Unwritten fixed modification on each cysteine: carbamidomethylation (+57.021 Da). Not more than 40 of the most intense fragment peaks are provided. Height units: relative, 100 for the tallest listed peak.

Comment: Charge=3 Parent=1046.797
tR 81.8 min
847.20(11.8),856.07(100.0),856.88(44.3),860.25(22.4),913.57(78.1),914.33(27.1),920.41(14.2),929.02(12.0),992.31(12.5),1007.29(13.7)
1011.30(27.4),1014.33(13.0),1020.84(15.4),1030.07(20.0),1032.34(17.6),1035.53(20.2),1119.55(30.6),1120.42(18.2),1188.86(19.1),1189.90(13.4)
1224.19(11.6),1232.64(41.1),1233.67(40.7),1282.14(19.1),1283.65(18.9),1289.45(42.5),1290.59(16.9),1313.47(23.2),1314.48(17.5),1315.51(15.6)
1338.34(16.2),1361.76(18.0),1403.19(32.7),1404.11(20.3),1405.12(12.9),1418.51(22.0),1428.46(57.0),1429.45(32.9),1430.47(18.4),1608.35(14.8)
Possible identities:
* FWEVISDEHGIDPNGCYSGDSDLQLER (confidence 99%)
Bond coverage: 13 of 26
Observed mass: 3137.369 Da
Residues the ladder does not order: F1-W2, D7-I11, P13-C16, G19-D20, S21-Q24, E26-R27
Labelled peaks: 856.07 = y15²⁺, 913.57 = y16²⁺, 1428.46 = b12, 1289.45 = y23²⁺, 1232.64 = y22²⁺, 1429.45 = b12 M+1, 1403.19 = y25²⁺, 1119.55 = y10, 1313.47 = b11, 860.25 = y7, 1418.51 = b25²⁺, 1188.86 = y21²⁺, 1120.42 = y10 M+1, 1361.76 = b24²⁺, 1032.34 = y9, 1314.48 = b11 M+1, 1338.34 = y24²⁺, 1014.33 = y9-H2O, 929.02 = b16²⁺

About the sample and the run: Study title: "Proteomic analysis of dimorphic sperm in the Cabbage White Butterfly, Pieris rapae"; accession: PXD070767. Sampled organism(s): Pieris rapae rapae. Sample conditions: health: wild-caught adult male. Cleaved with trypsin. Spectra were acquired by CID fragmentation; the instrument was Orbitrap Fusion Lumos. Expect fragment mass errors of up to 0.5 m/z.